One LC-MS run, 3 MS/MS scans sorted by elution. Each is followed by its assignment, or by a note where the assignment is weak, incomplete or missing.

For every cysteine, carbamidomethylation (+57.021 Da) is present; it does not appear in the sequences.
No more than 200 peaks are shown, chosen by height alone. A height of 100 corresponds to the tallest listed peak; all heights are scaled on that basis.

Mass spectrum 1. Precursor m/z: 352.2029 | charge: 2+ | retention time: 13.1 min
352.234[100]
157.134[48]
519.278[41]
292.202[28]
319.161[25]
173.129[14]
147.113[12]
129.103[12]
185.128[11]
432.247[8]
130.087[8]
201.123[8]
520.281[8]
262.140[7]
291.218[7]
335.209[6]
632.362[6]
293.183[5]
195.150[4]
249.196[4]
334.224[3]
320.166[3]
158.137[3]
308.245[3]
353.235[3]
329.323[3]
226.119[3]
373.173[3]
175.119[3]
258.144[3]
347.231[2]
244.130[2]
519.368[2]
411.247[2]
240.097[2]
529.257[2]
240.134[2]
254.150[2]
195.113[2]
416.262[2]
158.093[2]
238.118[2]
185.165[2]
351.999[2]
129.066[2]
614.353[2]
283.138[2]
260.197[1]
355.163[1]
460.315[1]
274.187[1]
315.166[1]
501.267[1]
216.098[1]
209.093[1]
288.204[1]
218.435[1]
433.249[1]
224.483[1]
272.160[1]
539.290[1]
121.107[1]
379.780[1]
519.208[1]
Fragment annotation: 129.103 -> y1-H2O | 130.087 -> y1-NH3 | 147.113 -> y1 | 157.134 -> a2 | 158.137 -> a2 M+1 | 173.129 -> internal LS-CO | 185.128 -> b2 | 201.123 -> internal LS | 240.134 -> internal SLG-H2O | 244.130 -> y2-H2O | 254.150 -> b3-H2O | 258.144 -> internal SLG | 262.140 -> y2 | 272.160 -> b3 | 319.161 -> y3 | 320.166 -> y3 M+1 | 373.173 -> internal SLGD | 432.247 -> y4 | 433.249 -> y4 M+1 | 501.267 -> y5-H2O | 519.278 -> y5 | 520.281 -> y5 M+1 | 614.353 -> y6-H2O | 632.362 -> y6
Hits: {"ALSLGDK": 0.99}

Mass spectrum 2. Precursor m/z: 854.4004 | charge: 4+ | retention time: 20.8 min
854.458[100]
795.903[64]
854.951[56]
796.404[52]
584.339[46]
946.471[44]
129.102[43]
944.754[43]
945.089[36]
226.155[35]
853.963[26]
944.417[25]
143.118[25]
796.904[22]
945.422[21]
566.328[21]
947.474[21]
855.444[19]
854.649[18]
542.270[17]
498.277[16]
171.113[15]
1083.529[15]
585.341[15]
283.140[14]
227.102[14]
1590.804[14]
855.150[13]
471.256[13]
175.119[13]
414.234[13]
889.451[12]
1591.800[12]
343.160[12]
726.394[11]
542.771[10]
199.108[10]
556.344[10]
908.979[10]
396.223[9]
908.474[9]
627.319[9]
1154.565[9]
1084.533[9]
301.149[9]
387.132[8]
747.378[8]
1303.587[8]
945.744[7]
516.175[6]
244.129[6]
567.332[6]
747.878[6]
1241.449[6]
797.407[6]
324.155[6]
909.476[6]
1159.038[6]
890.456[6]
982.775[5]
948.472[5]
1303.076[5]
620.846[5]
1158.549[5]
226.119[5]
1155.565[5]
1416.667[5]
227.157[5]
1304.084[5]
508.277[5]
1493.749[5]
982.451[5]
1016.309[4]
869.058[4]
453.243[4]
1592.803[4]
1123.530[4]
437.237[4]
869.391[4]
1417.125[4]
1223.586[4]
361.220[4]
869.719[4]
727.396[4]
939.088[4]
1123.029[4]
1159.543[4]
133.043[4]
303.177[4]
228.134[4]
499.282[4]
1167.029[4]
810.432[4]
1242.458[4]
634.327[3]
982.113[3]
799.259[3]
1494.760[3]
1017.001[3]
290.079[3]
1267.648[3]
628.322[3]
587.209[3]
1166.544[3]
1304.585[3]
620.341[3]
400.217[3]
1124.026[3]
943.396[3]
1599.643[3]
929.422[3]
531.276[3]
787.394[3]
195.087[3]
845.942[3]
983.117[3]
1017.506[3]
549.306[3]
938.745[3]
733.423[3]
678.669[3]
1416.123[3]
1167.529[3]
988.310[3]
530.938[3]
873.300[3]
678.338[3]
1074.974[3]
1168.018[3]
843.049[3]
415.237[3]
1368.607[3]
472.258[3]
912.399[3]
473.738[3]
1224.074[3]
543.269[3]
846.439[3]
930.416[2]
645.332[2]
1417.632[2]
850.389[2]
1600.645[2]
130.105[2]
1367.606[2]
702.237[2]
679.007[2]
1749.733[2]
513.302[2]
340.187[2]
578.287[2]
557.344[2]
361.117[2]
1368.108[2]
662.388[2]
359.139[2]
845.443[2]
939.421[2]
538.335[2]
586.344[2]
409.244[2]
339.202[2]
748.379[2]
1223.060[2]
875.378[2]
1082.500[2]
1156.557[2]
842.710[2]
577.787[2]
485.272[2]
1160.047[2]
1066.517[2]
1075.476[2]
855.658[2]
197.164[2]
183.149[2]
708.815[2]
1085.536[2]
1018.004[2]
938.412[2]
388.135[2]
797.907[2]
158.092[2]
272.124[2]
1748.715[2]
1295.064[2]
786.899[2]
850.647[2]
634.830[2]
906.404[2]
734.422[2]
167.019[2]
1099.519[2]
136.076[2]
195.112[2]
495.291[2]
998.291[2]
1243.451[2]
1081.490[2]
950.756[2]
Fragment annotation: 133.043 -> imm. C(cam) | 136.076 -> imm. Y | 143.118 -> a2 | 158.092 -> y1-NH3 | 171.113 -> b2 | 175.119 -> y1 | 195.087 -> internal HG | 195.112 -> internal PP | 199.108 -> internal PE-CO | 226.155 -> internal PK | 227.102 -> internal PE | 227.157 -> internal PK M+1 | 228.134 -> b3 | 244.129 -> internal DK | 272.124 -> internal VGD | 290.079 -> internal EC | 301.149 -> internal GDK | 324.155 -> internal PPE | 340.187 -> internal LPE | 343.160 -> b4 | 361.117 -> internal CEA | 361.220 -> y3 | 387.132 -> internal PEC | 388.135 -> internal PEC M+1 | 400.217 -> internal VGDK | 414.234 -> internal GDKL | 415.237 -> internal GDKL M+1 | 437.237 -> internal PPEI | 453.243 -> b5-H2O | 471.256 -> b5 | 472.258 -> b5 M+1 | 473.738 -> y8++ | 498.277 -> y4 | 499.282 -> y4 M+1 | 508.277 -> internal PPEIA | 516.175 -> internal PECE | 530.938 -> y14+++ | 531.276 -> y14+++ M+1 | 542.270 -> y9++ | 542.771 -> y9++ M+1 | 543.269 -> y9++ M+2 | 549.306 -> internal PKPPE | 556.344 -> a6 | 557.344 -> a6 M+1 | 566.328 -> b6-H2O | 567.332 -> b6-H2O M+1 | 577.787 -> y10++ | 578.287 -> y10++ M+1 | 584.339 -> b6 | 585.341 -> b6 M+1 | 586.344 -> b6 M+2 | 587.209 -> internal PECEA | 627.319 -> y5 | 628.322 -> y5 M+1 | 634.327 -> y11++ | 634.830 -> y11++ M+1 | 645.332 -> internal PPEIAH | 662.388 -> internal PKPPEI | 678.338 -> y18+++ | 678.669 -> y18+++ M+1 | 679.007 -> y18+++ M+2 | 726.394 -> y6 | 727.396 -> y6 M+1 | 747.378 -> y13++ | 747.878 -> y13++ M+1 | 748.379 -> y13++ M+2 | 786.899 -> y14-H2O++ | 787.394 -> y14-NH3++ | 795.903 -> y14++ | 796.404 -> y14++ M+1 | 796.904 -> y14++ M+2 | 797.407 -> y14++ M+3 | 810.432 -> b8 | 842.710 -> b24+++ | 843.049 -> b24+++ M+1 | 869.058 -> y23+++ | 869.391 -> y23+++ M+1 | 869.719 -> y23+++ M+2 | 889.451 -> y7 | 890.456 -> y7 M+1 | 908.474 -> y16++ | 908.979 -> y16++ M+1 | 909.476 -> y16++ M+2 | 944.417 -> y25+++ | 944.754 -> y25+++ M+1 | 945.089 -> y25+++ M+2 | 945.422 -> y25+++ M+3 | 946.471 -> y8 | 947.474 -> y8 M+1 | 948.472 -> y8 M+2 | 982.113 -> y26+++ | 982.451 -> y26+++ M+1 | 1017.001 -> y18++ | 1017.506 -> y18++ M+1 | 1018.004 -> y18++ M+2 | 1066.517 -> y9-NH3 | 1081.490 -> b10-H2O | 1082.500 -> b10-H2O M+1 | 1083.529 -> y9 | 1084.533 -> y9 M+1 | 1085.536 -> y9 M+2 | 1099.519 -> b10 | 1123.029 -> y20++ | 1123.530 -> y20++ M+1 | 1124.026 -> y20++ M+2 | 1154.565 -> y10 | 1155.565 -> y10 M+1 | 1158.549 -> y21++ | 1166.544 -> b22++ | 1223.060 -> y22++ | 1267.648 -> y11 | 1303.076 -> y23++ | 1303.587 -> y23++ M+1 | 1304.084 -> y23++ M+2 | 1304.585 -> y23++ M+3 | 1367.606 -> y24++ | 1368.108 -> y24++ M+1 | 1368.607 -> y24++ M+2 | 1416.123 -> y25++ | 1493.749 -> y13 | 1494.760 -> y13 M+1 | 1590.804 -> y14 | 1591.800 -> y14 M+1 | 1592.803 -> y14 M+2 | 1599.643 -> b15 | 1600.645 -> b15 M+1
Hits: {"AVGDKLPECEAD[Dehydrated]DGCPKPPEIAHGYVEHSVR": 0.45, "AVGDKLPECEADD[Dehydrated]GCPKPPEIAHGYVEHSVR": 0.45}

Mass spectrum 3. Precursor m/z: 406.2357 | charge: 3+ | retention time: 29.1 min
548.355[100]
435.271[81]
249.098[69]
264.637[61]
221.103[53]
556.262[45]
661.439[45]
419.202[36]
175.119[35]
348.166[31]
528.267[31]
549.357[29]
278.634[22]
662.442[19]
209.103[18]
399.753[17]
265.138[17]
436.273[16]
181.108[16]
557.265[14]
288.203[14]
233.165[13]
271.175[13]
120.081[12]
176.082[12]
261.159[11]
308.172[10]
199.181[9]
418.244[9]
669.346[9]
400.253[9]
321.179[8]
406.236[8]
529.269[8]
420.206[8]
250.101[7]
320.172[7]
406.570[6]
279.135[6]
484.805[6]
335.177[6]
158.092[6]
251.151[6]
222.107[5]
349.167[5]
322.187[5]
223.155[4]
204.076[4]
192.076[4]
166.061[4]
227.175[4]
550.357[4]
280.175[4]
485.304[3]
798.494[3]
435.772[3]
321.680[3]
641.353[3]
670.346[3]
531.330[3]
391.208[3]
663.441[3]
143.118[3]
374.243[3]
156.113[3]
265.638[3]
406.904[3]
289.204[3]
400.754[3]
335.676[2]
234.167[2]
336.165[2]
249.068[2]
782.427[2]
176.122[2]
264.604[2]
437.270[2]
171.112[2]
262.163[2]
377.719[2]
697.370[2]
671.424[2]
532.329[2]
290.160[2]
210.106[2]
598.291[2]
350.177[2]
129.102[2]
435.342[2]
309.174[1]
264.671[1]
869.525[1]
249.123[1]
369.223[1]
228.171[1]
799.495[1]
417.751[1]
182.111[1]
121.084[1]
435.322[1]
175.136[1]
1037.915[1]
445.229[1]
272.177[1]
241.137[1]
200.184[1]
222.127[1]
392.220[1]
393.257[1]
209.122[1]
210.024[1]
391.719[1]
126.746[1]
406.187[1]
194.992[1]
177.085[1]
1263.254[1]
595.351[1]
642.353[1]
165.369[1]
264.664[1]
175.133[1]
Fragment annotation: 120.081 -> imm. F | 121.084 -> imm. F M+1 | 143.118 -> internal VA-CO | 158.092 -> y1-NH3 | 171.112 -> internal VA | 175.119 -> y1 | 181.108 -> internal AH-CO | 182.111 -> internal AH-CO M+1 | 199.181 -> internal LL-CO | 200.184 -> internal LL-CO M+1 | 209.103 -> internal AH | 210.106 -> internal AH M+1 | 221.103 -> a2 | 222.107 -> a2 M+1 | 223.155 -> internal HL-CO | 227.175 -> internal LL | 233.165 -> internal LF-CO | 234.167 -> internal LF-CO M+1 | 249.098 -> b2 | 250.101 -> b2 M+1 | 251.151 -> internal HL | 261.159 -> internal LF | 262.163 -> internal LF M+1 | 271.175 -> y2-NH3 | 272.177 -> y2-NH3 M+1 | 278.634 -> b5++ | 279.135 -> b5++ M+1 | 288.203 -> y2 | 289.204 -> y2 M+1 | 308.172 -> internal HVA | 309.174 -> internal HVA M+1 | 320.172 -> a3 | 322.187 -> internal AHL | 335.177 -> b6++ | 335.676 -> b6++ M+1 | 348.166 -> b3 | 349.167 -> b3 M+1 | 369.223 -> y9+++ | 374.243 -> internal LLF | 391.208 -> a4 | 391.719 -> b7++ | 399.753 -> y6++ | 400.253 -> y6++ M+1 | 400.754 -> y6++ M+2 | 406.236 -> prec+++ | 406.570 -> prec+++ M+1 | 406.904 -> prec+++ M+2 | 418.244 -> y3-NH3 | 419.202 -> b4 | 420.206 -> b4 M+1 | 435.271 -> y3 | 445.229 -> internal HVAH | 484.805 -> y8++ | 485.304 -> y8++ M+1 | 528.267 -> a5 | 529.269 -> a5 M+1 | 531.330 -> y4-NH3 | 532.329 -> y4-NH3 M+1 | 548.355 -> y4 | 549.357 -> y4 M+1 | 550.357 -> y4 M+2 | 556.262 -> b5 | 557.265 -> b5 M+1 | 641.353 -> a6 | 642.353 -> a6 M+1 | 661.439 -> y5 | 662.442 -> y5 M+1 | 663.441 -> y5 M+2 | 669.346 -> b6 | 670.346 -> b6 M+1 | 782.427 -> b7 | 798.494 -> y6 | 799.495 -> y6 M+1
Hits: {"[Glu->pyro-Glu]-EHVAHLLFLR": 0.75}

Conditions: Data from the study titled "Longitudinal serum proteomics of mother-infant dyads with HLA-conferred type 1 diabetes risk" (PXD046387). Species sampled: Homo sapiens. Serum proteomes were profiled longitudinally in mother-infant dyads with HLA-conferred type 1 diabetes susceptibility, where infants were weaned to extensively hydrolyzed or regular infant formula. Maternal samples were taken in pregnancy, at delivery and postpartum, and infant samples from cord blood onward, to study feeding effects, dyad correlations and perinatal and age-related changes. Experimental condition: material: serum; clinical group: HLA-conferred type 1 diabetes risk; time: time of delivery. Protein digestion was performed with trypsin. Tandem mass spectra were obtained on Q Exactive HF by means of HCD fragmentation.